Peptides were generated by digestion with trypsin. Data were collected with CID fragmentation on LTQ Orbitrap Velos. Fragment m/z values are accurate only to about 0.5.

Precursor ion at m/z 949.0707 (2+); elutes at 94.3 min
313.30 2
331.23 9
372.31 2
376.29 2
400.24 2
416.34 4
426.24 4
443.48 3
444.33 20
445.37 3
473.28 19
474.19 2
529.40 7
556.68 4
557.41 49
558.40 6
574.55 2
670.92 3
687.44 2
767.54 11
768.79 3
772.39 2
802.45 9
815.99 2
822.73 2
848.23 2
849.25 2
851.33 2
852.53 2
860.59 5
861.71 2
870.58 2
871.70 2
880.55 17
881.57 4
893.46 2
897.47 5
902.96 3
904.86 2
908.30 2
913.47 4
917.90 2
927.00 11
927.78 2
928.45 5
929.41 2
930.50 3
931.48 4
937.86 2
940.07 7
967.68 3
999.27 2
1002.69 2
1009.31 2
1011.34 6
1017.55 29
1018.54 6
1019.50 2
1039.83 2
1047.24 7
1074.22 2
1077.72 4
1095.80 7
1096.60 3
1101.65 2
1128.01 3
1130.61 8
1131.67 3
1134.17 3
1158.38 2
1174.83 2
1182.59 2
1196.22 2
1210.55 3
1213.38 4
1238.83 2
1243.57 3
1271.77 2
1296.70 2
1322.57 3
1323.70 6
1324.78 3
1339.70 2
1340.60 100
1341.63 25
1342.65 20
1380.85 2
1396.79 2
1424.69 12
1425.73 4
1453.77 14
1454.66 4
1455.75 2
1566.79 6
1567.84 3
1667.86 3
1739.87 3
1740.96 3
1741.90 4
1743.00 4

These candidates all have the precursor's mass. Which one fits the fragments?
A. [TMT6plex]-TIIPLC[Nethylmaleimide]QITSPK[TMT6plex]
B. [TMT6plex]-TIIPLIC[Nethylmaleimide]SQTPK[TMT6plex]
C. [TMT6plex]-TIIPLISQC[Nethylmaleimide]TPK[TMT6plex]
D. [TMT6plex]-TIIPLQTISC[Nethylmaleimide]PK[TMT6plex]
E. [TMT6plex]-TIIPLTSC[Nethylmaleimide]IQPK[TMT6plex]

C, which is [TMT6plex]-TIIPLISQC[Nethylmaleimide]TPK[TMT6plex].

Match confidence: very strong
Matched peaks:
1340.60,y9
557.41,b3
1017.55,y6
1341.63,y9+i
444.33,b2
473.28,y2
880.55,b6
1453.77,y10
1424.69,b10
767.54,b5
331.23,b1
802.45,y4
1130.61,y7
1095.80,b8
940.07,p-H2O²⁺
529.40,a3
1018.54,y6+i
558.40,b3+i
1566.79,y11
1077.72,b8-H2O
426.24,b2-H2O
1454.66,y10+i
913.47,y5-NH3
1425.73,b10+i
881.57,b6+i
416.34,a2
967.68,b7
1243.57,y8
670.92,y9²⁺
1131.67,y7+i
445.37,b2+i
930.50,y5
1567.84,y11+i
376.29,y1
474.19,y2+i